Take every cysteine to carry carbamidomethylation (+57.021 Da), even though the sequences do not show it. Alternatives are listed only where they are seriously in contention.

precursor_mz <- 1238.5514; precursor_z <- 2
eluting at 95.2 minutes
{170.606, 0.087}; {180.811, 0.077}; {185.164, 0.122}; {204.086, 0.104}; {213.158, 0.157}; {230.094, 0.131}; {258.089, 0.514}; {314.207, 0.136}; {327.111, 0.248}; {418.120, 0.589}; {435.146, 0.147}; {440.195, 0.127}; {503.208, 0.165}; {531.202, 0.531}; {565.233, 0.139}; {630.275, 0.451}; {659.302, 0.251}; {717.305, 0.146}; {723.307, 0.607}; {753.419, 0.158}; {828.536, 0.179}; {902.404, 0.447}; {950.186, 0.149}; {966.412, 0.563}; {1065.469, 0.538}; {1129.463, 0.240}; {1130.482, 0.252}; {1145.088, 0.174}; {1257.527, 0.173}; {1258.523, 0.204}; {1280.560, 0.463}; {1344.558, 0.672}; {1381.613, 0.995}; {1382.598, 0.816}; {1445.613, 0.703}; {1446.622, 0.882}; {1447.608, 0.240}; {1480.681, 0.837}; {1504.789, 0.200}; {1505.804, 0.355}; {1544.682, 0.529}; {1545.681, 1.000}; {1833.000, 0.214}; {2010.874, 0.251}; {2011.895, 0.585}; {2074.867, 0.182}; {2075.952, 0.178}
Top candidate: LVTSPCCIVTSQYGWSANM[+15.9949]ER as its M+1 isotope, leaning
Fragment annotation:
  185.164 a2
  213.158 b2
  314.207 b3
  418.120 PCC internal
  531.202 PCCI internal
  565.233 y4
  630.275 PCCIV internal
  723.307 y6
  902.404 y8-CH4SO
  966.412 y8
  1065.469 y9-CH4SO
  1129.463 y9
  1257.527 y10
  1258.523 y10 isotope
  1280.560 y11-CH4SO
  1344.558 y11
  1381.613 y12-CH4SO
  1445.613 y12
  1446.622 y12 isotope
  1480.681 y13-CH4SO
  1544.682 y13
  1545.681 y13 isotope
  2010.874 y17-CH4SO
  2074.867 y17

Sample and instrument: The sample comes from Mytilus edulis. Conditions of this sample: material: digestive gland mitochondria; extract: phosphoprotein enrichment; treatment: normoxic control. Proteolysis was carried out with trypsin. The spectra were recorded on Q Exactive.